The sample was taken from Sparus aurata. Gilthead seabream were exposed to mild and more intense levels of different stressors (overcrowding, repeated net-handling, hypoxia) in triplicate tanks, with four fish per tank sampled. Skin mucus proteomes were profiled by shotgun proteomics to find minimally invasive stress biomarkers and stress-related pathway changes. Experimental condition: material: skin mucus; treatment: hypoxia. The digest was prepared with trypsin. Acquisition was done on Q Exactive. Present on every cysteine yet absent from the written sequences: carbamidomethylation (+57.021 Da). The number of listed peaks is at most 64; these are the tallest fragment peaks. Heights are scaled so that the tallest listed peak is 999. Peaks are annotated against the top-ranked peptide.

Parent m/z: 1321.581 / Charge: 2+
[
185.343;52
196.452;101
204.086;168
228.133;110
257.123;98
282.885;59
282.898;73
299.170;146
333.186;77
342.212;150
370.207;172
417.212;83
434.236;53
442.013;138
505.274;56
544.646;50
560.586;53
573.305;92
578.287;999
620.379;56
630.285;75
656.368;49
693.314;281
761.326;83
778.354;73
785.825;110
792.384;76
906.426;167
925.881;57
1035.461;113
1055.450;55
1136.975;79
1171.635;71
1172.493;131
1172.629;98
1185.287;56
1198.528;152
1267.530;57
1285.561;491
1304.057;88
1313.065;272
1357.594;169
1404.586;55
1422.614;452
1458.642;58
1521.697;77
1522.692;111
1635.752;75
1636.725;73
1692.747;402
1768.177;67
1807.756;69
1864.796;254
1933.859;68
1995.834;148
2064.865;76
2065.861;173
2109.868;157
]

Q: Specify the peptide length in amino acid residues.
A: 26 residues in total.

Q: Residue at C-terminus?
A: R = arginine.

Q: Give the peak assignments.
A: 228.133 b3 | 299.170 b4 | 333.186 y3 | 342.212 a5 | 370.207 b5 | 417.212 y4-NH3 | 434.236 y4 | 578.287 y6 | 630.285 b7-NH3 | 693.314 y7 | 761.326 b8-NH3 | 778.354 b8 | 792.384 y8 | 906.426 y9 | 925.881 b18²⁺ | 1035.461 y10 | 1055.450 y20²⁺ | 1136.975 y21²⁺ | 1172.493 y22²⁺ | 1198.528 y11 | 1285.561 y12 | 1313.065 parent-NH3²⁺ | 1357.594 b14 | 1422.614 y13 | 1521.697 y14 | 1522.692 y14 iso1 | 1692.747 y16 | 1807.756 y17 | 1864.796 y18 | 1995.834 y19 | 2064.865 b20 | 2065.861 b20 iso1 | 2109.868 y20

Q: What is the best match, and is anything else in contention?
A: GGIAAYNMGDGNVHSYENVDGSTTGR 0.99

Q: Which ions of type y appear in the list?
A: y3, y4, y6, y7, y8, y9, y10, y11, y12, y13, y14, y16, y17, y18, y19, y20, y21 and y22.